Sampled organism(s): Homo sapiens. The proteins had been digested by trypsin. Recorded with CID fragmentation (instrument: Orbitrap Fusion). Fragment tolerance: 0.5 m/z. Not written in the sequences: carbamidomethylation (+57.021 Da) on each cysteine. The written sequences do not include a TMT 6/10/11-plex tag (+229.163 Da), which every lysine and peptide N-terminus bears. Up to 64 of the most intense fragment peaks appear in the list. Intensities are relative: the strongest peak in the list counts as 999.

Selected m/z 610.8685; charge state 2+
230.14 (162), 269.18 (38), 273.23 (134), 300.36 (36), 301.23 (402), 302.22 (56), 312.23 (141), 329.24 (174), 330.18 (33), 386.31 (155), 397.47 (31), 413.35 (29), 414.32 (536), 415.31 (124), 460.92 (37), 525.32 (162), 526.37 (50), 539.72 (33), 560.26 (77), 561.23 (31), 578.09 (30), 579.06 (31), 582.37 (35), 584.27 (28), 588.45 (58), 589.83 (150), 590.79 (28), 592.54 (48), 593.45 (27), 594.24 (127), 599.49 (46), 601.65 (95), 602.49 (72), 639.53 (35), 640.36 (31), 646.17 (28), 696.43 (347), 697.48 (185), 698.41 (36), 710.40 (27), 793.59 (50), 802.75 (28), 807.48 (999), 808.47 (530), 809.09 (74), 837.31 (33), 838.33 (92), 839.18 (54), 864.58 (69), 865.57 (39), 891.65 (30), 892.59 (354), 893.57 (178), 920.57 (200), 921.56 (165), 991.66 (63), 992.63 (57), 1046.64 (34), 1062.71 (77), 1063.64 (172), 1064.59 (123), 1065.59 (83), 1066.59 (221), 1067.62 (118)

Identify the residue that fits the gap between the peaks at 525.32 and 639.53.
The difference is 114.21, which corresponds to asparagine (N), residue mass 114.04.

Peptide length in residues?
10 residues.

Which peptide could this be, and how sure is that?
ALPANPVPGR
Estimated confidence: 0.99

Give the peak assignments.
807.48: y8, 414.32: b2, 808.47: y8 iso1, 301.23: b1, 892.59: b7, 696.43: b5, 920.57: y9, 697.48: b5 iso1, 893.57: b7 iso1, 329.24: y3, 525.32: y5, 386.31: a2, 312.23: y3-NH3, 273.23: a1, 415.31: b2 iso1, 601.65: parent-H2O++, 864.58: a7, 793.59: b6, 526.37: y5 iso1, 460.92: y9++, 582.37: b4, 639.53: y6, 1046.64: b9, 710.40: y7